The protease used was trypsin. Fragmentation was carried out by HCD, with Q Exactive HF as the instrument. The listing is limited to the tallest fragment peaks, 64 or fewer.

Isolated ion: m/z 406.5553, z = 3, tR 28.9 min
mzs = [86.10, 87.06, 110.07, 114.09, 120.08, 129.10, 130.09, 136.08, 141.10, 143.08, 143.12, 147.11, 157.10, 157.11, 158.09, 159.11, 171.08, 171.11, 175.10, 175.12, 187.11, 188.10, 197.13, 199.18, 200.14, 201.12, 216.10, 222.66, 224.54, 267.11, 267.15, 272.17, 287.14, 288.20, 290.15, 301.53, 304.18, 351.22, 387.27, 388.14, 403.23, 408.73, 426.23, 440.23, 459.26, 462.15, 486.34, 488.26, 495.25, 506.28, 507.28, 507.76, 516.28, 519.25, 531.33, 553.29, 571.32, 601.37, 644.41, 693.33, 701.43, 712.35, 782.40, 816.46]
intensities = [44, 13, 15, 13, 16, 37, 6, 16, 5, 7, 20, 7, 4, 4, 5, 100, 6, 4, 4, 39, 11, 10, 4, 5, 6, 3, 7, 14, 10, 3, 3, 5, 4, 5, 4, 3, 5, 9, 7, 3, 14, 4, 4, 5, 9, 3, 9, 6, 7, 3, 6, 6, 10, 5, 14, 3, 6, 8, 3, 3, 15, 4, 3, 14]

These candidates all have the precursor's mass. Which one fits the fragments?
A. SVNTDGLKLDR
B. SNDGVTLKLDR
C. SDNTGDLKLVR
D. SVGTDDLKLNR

SVNTDGLKLDR, labeled A.

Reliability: firm, 99%
Assignments:
  86.10 Imm-L/I
  87.06 Imm-N
  143.12 int(GL-CO)
  157.11 y(1)-H2O
  158.09 y(1)-NH3
  159.11 a(2)
  171.11 int(GL)
  175.12 y(1)
  187.11 b(2)
  188.10 int(NT-CO)
  216.10 int(NT)
  290.15 y(2)
  351.22 y(6)^2
  403.23 y(3)
  408.73 y(7)^2
  459.26 y(8)^2
  507.28 y(9)-H2O^2
  507.76 y(9)-NH3^2
  516.28 y(9)^2
  531.33 y(4)
  644.41 y(5)
  701.43 y(6)
  816.46 y(7)